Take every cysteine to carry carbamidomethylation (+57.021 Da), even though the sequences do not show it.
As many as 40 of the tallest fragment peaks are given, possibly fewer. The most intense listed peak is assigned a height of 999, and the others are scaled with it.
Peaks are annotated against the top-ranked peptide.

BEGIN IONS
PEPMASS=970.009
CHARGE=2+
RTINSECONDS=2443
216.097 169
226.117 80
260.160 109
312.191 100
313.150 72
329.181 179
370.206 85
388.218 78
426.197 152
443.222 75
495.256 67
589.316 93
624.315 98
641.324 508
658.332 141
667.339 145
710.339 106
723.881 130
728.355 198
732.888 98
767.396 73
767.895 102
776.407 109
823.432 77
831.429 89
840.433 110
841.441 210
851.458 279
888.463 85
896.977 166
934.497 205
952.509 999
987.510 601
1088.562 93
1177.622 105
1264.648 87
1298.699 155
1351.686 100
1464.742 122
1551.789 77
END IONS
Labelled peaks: 216.097 int(SQ), 226.117 int(PGA), 260.160 y3, 312.191 int(TPL), 313.150 int(NPT), 329.181 b3, 370.206 y4-H2O, 388.218 y4, 426.197 b4-NH3, 443.222 b4, 589.316 b12 2+, 624.315 b13-NH3 2+, 641.324 b6, 658.332 y7-NH3, 667.339 b14-H2O 2+, 723.881 b15-H2O 2+, 732.888 b15 2+, 767.396 b16-H2O 2+, 767.895 b16-NH3 2+, 776.407 b16 2+, 831.429 b17-H2O 2+, 840.433 b17 2+, 851.458 b8, 888.463 b18-NH3 2+, 896.977 b18 2+, 934.497 b9-H2O, 952.509 b9, 987.510 y11, 1088.562 y12, 1177.622 b12, 1264.648 b13, 1298.699 y14, 1351.686 b14, 1551.789 b16
Best hit: KEANPTPLTPGASSLSQLGA
Assignment confidence: 0.99
Matched intensity: 88%
Bond coverage: 12 of 19
Organism: Homo sapiens
Observed mass: 1938.003 Da

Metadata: Organism: Homo sapiens. How were the ions fragmented? By HCD.